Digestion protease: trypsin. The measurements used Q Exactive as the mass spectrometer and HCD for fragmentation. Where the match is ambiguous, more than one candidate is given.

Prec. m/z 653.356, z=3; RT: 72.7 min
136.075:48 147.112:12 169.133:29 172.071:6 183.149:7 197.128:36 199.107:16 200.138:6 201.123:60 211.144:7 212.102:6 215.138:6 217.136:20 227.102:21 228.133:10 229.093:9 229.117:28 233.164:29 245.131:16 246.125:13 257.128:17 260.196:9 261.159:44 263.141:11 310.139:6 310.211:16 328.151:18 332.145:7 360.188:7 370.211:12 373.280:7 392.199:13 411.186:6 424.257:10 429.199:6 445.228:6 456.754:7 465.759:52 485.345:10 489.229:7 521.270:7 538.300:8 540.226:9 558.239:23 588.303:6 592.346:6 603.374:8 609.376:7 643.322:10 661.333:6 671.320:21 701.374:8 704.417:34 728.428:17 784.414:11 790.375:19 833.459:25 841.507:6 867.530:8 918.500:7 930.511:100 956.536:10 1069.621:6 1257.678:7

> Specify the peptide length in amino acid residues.
Peptide length = 18 residues.

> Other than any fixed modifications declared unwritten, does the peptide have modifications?
None.

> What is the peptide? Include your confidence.
DLYPVINGGVPETTELLK [99%]

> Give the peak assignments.
136.075: imm Y, 147.112: y1, 169.133: internal PV-CO, 172.071: internal NG, 197.128: internal PV, 199.107: internal PE-CO, 200.138: internal IN-CO, 201.123: a2, 227.102: internal PE, 228.133: internal IN, 229.093: internal NGG, 229.117: b2, 260.196: y2, 310.139: internal PET-H2O, 310.211: internal PVI, 328.151: internal PET, 332.145: internal ETT, 360.188: internal YPV, 373.280: y3, 424.257: internal PVIN, 429.199: internal PETT, 445.228: internal TTEL, 456.754: y8-H2O++, 465.759: y8++, 489.229: b4, 538.300: internal PVINGG, 558.239: internal PETTE, 588.303: b5, 603.374: y5, 671.320: internal PETTEL, 704.417: y6, 833.459: y7, 930.511: y8

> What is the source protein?
Aldehyde dehydrogenase, dimeric NADP-preferring (ALDH3A1, P30838), residues 161 to 178.